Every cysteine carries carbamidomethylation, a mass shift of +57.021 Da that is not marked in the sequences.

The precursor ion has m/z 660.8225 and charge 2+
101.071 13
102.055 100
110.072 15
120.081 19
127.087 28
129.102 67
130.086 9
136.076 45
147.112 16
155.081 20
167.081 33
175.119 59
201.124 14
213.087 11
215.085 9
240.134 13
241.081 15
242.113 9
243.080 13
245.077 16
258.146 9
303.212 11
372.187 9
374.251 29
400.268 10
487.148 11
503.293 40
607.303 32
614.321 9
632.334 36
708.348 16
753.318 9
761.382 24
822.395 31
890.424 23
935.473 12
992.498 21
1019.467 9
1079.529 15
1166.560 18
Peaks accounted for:
175.119,y1 +R
607.303,y5
708.348,y6 +T
822.395,y7 +N
935.473,y8 +L
992.498,y9 +G
1079.529,y10 +S
1166.560,y11 +S
155.081,b2 +GP
242.113,b3 +S
127.087,a2
240.134,internal SGL-H2O
258.146,internal SGL
372.187,internal SGLN
120.081,immonium F
Assignment: GPSSGLNTPGMFR (confidence 0.99)
Source protein: Nuclear distribution protein nudE homolog 1 (Nde1, Q9CZA6); Protein's organism: Mus musculus; Precursor neutral mass: 1319.630 Da

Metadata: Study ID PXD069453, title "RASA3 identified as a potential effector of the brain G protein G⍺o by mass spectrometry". The origin of the sample is Mus musculus. Recorded for this sample: material: whole brain lysate immunoprecipitate; treatment: anti-Gαo IP, GDP; dose: 100 µM nucleotide; extract: gel plug in-gel tryptic digest. enzyme=trypsin. Acquisition was done on Q Exactive Plus.